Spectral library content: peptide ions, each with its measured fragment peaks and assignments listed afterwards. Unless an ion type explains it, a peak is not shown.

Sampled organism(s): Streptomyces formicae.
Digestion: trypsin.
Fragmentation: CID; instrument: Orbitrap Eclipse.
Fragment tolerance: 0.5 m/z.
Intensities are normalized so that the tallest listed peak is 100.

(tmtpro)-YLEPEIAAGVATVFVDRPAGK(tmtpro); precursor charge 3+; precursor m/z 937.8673
(416.80,31) [y5++]
(440.29,8) [a1]
(451.37,6) [y1]
(468.34,26) [b1]
(581.40,25) [b2]
(596.37,16) [b8++]
(676.45,16) [y4]
(677.42,7) [y4 iso1]
(682.37,6) [a3]
(710.11,9) [b11++]
(710.46,97) [b3]
(733.08,10) [y11++]
(811.00,10) [y13++]
(832.52,13) [y5]
(846.53,11) [y14++]
(881.94,11) [y15++]
(947.67,8) [y6]
(1049.66,11) [b6]
(1051.62,100) [y18++]
(1068.51,24) [b17++]
(1116.11,24) [y19++]
(1120.64,19) [b7]
(1172.67,37) [y20++]
(1181.50,9) [b20++]
(1191.61,19) [b8]
(1192.66,9) [b8 iso1]
(1193.74,28) [y8]
(1194.64,12) [y8 iso1]
(1347.83,8) [b10]
(1393.79,10) [y10]
(1464.81,27) [y11]
(1465.81,13) [y11 iso1]
(1501.84,7) [b12-H2O]
(1502.89,6) [b12-H2O iso1]
(1563.88,9) [y12]
(1600.90,9) [b13-H2O]
Chance of being right: 0.99

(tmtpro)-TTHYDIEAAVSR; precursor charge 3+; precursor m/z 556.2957
(262.13,3) [y2]
(322.67,38) [b3++]
(361.14,7) [y3]
(362.22,1) [y3 iso1]
(404.21,21) [b4++]
(406.22,2) [b1]
(432.26,14) [y4]
(433.31,3) [y4 iso1]
(461.73,100) [b5++]
(489.30,7) [b2-H2O]
(503.32,33) [y5]
(507.29,17) [b2]
(512.19,6) [y9++]
(518.30,33) [b6++]
(550.32,13) [prec-H2O+++]
(582.79,40) [b7++]
(618.29,18) [b8++]
(632.34,44) [y6]
(633.34,12) [y6 iso1]
(644.36,22) [b3]
(645.32,6) [b3 iso1]
(653.86,12) [b9++]
(703.40,4) [b10++]
(745.41,30) [y7]
(746.48,15) [y7 iso1]
(860.49,41) [y8]
(861.46,15) [y8 iso1]
(1023.51,22) [y9]
(1024.44,9) [y9 iso1]
Chance of being right: 0.99

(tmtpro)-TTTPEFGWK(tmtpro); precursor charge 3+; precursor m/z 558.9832
(159.04,3) [imm W]
(319.22,16) [y2++]
(347.68,7) [y3++]
(417.73,4) [b5++]
(421.24,24) [y4++]
(451.31,100) [y1]
(491.28,28) [b6++]
(510.73,5) [b7-H2O++]
(519.75,63) [b7++]
(534.27,20) [y6++]
(590.29,2) [b3-H2O]
(603.80,5) [b8-H2O++]
(608.28,17) [b3]
(609.26,2) [b3 iso1]
(612.87,78) [b8++]
(637.39,29) [y2]
(638.40,7) [y2 iso1]
(694.42,29) [y3]
(695.39,6) [y3 iso1]
(834.43,22) [b5]
(835.40,7) [b5 iso1]
(841.46,2) [y4]
(981.50,9) [b6]
(982.57,2) [b6 iso1]
(1038.50,30) [b7]
(1039.51,11) [b7 iso1]
Chance of being right: 0.99

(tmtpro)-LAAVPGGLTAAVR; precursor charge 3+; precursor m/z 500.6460
(330.21,8) [b4++]
(345.22,3) [y3]
(412.23,5) [y9-H2O++]
(416.25,4) [y4]
(421.28,100) [y9++]
(492.25,2) [b8++]
(517.30,4) [y5]
(542.84,4) [b9++]
(560.34,12) [b3]
(561.36,2) [b3 iso1]
(569.29,4) [b10-H2O++]
(613.78,3) [b11++]
(659.45,50) [b4]
(660.40,11) [b4 iso1]
(687.36,1) [y7]
(744.44,1) [y8]
(841.47,13) [y9]
(842.50,3) [y9 iso1]
Chance of being right: 0.99